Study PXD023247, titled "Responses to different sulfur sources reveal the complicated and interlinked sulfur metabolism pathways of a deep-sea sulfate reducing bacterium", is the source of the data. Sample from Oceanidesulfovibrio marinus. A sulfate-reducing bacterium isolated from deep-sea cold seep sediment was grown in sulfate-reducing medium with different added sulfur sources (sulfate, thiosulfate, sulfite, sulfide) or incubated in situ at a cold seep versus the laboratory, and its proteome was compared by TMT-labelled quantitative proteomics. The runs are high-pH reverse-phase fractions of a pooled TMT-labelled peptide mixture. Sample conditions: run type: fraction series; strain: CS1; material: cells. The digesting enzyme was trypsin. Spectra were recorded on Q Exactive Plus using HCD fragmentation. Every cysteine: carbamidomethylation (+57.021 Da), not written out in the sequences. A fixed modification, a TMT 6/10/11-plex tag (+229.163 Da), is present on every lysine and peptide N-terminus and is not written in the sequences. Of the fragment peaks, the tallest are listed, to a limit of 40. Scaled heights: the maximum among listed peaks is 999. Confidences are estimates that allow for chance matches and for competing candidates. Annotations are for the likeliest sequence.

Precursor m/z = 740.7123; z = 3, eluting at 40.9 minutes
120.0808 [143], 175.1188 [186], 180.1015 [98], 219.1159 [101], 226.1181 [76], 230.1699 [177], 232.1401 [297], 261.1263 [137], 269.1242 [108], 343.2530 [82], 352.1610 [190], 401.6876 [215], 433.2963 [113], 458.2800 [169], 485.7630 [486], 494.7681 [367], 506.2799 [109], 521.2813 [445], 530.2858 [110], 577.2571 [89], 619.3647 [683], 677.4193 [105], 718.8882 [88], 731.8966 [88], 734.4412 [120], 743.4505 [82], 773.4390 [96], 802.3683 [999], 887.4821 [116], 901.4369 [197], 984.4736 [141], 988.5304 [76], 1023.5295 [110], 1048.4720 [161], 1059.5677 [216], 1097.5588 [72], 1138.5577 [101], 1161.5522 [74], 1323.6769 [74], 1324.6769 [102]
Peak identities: 120.0808 [immonium F], 175.1188 [y1], 226.1181 [int. PQ], 230.1699 [intact tag], 232.1401 [y2], 261.1263 [int. IM(ox)], 269.1242 [int. PGN], 401.6876 [y7++], 506.2799 [b2], 577.2571 [y5], 619.3647 [b3], 773.4390 [b5], 802.3683 [y7], 887.4821 [b6], 901.4369 [y8], 984.4736 [y9-CH4SO], 988.5304 [b7], 1048.4720 [y9], 1059.5677 [b8], 1097.5588 [y10-CH4SO], 1161.5522 [y10]
Leading candidate: EFLPGNTAIM(ox)VPQTEDGR
Reliability: near certain
Modified residues: oxidation on M10 | Molecular formula: C93[13C]4H155N24[15N]O32S | Calculated monoisotopic mass: 2219.1095 Da | Mass error: +2.5 ppm | Explained intensity: 59% | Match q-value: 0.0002